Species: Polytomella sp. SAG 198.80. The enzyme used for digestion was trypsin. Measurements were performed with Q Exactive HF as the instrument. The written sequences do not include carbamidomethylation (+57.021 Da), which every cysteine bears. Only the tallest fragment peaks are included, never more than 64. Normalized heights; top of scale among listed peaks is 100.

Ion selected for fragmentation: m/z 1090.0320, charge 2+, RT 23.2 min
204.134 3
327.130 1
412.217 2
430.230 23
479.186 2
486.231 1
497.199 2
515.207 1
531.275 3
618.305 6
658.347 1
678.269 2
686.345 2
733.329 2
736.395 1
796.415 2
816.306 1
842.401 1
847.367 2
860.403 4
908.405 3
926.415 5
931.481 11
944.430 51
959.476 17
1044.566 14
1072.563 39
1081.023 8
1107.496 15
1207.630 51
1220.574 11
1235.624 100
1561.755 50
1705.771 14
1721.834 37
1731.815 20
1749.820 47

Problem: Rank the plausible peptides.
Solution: ERAESISSVLYPNDSTPEGK
P(correct): 99%

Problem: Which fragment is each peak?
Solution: y2 = 204.134; int PND = 327.130; y4-H2O = 412.217; y4 = 430.230; b4 = 486.231; int PNDST = 515.207; y5 = 531.275; y6 = 618.305; a6 = 658.347; b6 = 686.345; y7 = 733.329; b8-H2O = 842.401; y8 = 847.367; b8 = 860.403; y9-H2O = 926.415; a9 = 931.481; y9 = 944.430; b9 = 959.476; a10 = 1044.566; b10 = 1072.563; precursor-H2O^2+ = 1081.023; y10 = 1107.496; a11 = 1207.630; y11 = 1220.574; b11 = 1235.624; b14 = 1561.755; a16 = 1721.834; b16-H2O = 1731.815; b16 = 1749.820

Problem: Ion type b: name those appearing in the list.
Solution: b4, b6, b8, b9, b10, b11, b14 and b16.

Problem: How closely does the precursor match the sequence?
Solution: A theoretical m/z of 1090.0293 puts the error at +2.5 ppm.

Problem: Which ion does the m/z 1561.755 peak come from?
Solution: m/z 1561.755 is due to b14, that is, the first 14 residues (ERAESISSVLYPND), charge 1+.